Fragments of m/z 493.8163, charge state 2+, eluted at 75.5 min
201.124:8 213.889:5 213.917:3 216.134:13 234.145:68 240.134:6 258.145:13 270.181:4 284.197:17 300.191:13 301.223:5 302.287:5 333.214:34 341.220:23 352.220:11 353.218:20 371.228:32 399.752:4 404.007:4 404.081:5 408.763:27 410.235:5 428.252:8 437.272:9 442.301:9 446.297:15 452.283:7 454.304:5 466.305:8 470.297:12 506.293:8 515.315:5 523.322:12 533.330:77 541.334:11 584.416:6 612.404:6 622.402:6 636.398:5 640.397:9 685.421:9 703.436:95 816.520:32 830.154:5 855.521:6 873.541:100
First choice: LGLK(ac)SLVSK
Probability correct: 75%
Alternatives: LGIK(ac)SLVSK (prob. 25%)
Measured neutral mass: 985.618 Da
Explained peaks (first sequence):
873.541  y_8+
703.436  y_6+
533.330  y_5+
234.145  y_2+
333.214  y_3+
371.228  internal LK(ac)S
816.520  y_7+
408.763  y_7++
341.220  internal GLK(ac)
353.218  internal LK(ac)S-H2O
284.197  b_3+
446.297  y_4+
258.145  internal K(ac)S
216.134  y_2-H2O+
300.191  internal SLV
470.297  internal K(ac)SLV
523.322  b_5-H2O+
541.334  b_5+
352.220  y_6++
685.421  y_6-H2O+
437.272  y_8++
428.252  internal GLK(ac)S
201.124  internal SL
240.134  internal K(ac)S-H2O
454.304  b_4+
515.315  y_5-H2O+

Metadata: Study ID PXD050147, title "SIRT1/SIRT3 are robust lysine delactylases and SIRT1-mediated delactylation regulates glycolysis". Sample: Homo sapiens. The sample: strain: HepG2; material: cells; health: hepatoblastoma; genotype: wild type; extract: lysine acetylation peptide enrichment (pan anti-Kac). Digested with trypsin. Spectra were acquired by HCD fragmentation; the instrument was Q Exactive HF.